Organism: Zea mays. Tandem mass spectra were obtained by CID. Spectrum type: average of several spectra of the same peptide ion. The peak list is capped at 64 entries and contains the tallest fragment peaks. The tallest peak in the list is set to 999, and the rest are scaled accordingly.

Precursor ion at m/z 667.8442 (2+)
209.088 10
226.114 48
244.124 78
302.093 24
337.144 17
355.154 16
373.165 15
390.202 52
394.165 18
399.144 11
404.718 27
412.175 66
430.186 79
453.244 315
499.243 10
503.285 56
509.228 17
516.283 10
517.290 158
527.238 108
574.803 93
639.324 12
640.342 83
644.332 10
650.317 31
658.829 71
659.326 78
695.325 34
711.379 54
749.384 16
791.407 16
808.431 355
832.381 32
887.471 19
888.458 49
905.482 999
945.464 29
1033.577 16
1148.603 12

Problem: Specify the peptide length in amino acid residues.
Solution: The peptide has 13 residues.

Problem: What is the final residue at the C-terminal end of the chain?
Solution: Arginine, written R.

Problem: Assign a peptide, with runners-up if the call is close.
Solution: GEDKPPAHLGASR, secure, 99%

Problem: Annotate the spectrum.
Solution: y9 at 905.482, y8 at 808.431, y9 2+ at 453.244, y10 2+ at 517.290, b5 at 527.238, y11 2+ at 574.803, y6 at 640.342, b4 at 430.186, internal DK at 244.124, precursor-NH3 2+ at 659.326, precursor-H2O 2+ at 658.829, b4-H2O at 412.175, y5 at 503.285, y7 at 711.379, y4 at 390.202, y9-NH3 at 888.458, b7 at 695.325, b8 at 832.381, b9 at 945.464, y8 2+ at 404.718, b3 at 302.093, y9-H2O at 887.471, b5-H2O at 509.228, y8-NH3 at 791.407, y10 at 1033.577, internal EDK-H2O at 355.154, internal EDK at 373.165, y11 at 1148.603, y12 2+ at 639.324, internal PPAHL at 516.283, a5 at 499.243

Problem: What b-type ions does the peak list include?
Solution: b3, b4, b5, b7, b8 and b9.

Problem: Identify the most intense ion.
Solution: The ion y9 accounts for m/z 905.482: the last 9 residues (PPAHLGASR), charge 1+.

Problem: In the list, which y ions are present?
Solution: y4, y5, y6, y7, y8, y9, y10, y11 and y12.

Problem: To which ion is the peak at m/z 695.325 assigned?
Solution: m/z 695.325 is b7: the first 7 residues (GEDKPPA), charge 1+.